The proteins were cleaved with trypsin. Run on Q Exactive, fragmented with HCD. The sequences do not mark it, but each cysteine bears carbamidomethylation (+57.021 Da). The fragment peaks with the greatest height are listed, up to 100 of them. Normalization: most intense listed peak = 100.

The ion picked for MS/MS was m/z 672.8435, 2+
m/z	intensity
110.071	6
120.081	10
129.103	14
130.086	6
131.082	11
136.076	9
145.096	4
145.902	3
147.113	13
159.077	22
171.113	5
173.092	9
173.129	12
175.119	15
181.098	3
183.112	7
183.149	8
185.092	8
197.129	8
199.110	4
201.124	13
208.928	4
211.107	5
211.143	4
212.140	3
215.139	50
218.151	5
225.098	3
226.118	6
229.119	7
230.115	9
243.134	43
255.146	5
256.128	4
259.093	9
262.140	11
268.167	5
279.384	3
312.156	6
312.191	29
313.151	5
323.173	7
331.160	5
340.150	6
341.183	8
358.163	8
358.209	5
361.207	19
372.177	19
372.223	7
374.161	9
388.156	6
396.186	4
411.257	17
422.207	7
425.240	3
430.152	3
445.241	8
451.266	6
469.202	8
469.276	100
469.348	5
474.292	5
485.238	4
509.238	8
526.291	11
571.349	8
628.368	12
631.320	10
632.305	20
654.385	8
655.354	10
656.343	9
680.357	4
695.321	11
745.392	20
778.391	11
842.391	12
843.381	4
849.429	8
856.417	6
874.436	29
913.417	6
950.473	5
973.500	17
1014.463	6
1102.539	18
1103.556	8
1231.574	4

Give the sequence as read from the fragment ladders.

Precursor at m/z 672.8435 and 2+, hence neutral mass 1343.672 Da.

y series, reading in from the C-terminus, initial value water plus a proton (19.018):
y1 147.113: +128.095 = K
y3 372.223: +225.110 = possibly P + Q
y4 469.276: +97.053 = P
y5 632.305: +163.029 = M(+31.99)
y6 745.392: +113.087 = L/I
y7 874.436: +129.044 = E
y8 973.500: +99.064 = V
y9 1102.539: +129.039 = E
y10 1231.574: +129.035 = E
Last y ion to MH+: 113.11 = L/I

b series, N-terminal end first, starting from the mass of a proton (1.007):
b2 243.134: +242.127 = possibly E + L/I, or K + N
b3 372.177: +129.043 = E

What the steps support is LEEVELM[Dioxidation]P[gap 225.110]K; they leave the rest open. Mass does not tell L from I, so L stands for either.

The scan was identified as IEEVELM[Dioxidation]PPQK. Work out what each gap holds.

225.110: PQ, 225.111 by calculation
Whole peptide: calculated 1343.664 Da, measured 1343.672.

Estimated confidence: fairly confident
Ion assignments:
147.113  y1+
372.223  y3+
469.276  y4+
632.305  y5+
745.392  y6+
874.436  y7+
973.500  y8+
1102.539  y9+
1231.574  y10+
243.134  b2+
372.177  b3+
129.103  y1-H2O+
130.086  y1-NH3+
451.266  y4-H2O+
856.417  y7-H2O+
215.139  a2+
323.173  int PPQ